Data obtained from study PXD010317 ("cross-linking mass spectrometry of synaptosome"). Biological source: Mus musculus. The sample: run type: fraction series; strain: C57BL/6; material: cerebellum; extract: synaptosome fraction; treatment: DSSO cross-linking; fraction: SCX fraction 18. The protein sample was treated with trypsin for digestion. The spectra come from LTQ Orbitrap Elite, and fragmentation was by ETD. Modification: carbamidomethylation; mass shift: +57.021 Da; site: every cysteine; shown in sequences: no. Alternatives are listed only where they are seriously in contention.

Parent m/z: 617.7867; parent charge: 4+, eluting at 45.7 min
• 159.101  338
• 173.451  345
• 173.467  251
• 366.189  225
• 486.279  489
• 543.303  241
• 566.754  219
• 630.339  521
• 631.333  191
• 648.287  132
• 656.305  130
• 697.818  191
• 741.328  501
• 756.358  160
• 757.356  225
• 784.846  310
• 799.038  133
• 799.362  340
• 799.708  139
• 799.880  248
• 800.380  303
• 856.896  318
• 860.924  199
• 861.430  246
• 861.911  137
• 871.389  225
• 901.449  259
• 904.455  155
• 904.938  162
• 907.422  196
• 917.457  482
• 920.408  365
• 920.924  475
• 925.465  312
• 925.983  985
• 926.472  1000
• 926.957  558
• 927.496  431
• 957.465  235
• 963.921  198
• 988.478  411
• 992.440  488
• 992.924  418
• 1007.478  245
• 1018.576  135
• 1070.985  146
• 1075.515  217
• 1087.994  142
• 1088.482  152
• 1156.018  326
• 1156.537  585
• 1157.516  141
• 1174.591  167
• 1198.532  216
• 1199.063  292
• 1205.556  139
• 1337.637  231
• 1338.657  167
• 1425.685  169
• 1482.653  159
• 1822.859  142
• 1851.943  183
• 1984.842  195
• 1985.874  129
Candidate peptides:
1. GTPGRGSSPSSSVYSSSNTVTCHR [very strong, 99%]
Molecular formula: C98H158N34O39S
Error: +1.2 ppm
Cleavages seen: 15 of 23
From protein: Sterol regulatory element-binding protein cleavage-activating protein (Scap, Q6GQT6)
Protein positions: 1044-1067
Fragment assignments: c7+ = 630.339 | z13++ = 741.328 | c5+ = 486.279 | z19++ = 992.440 | c11+ = 988.478 | z17++ = 920.408 | z1+ = 159.101 | c23++ = 1156.018 | c18++ = 856.896 | z14++ = 784.846 | c17++ isotope = 800.380 | c10+ = 901.449 | c17++ = 799.880 | c21++ = 1007.478 | c6+ = 543.303 | c14+ = 1337.637 | z7+ = 871.389 | z6+ = 757.356 | z10++ = 566.754 | c12+ = 1075.515 | z18++ = 963.921 | c19++ = 907.422 | z12++ = 697.818 | c13+ = 1174.591 | c16++ = 756.358 | z23+++ = 799.038 | z11++ = 648.287 | z5+ = 656.305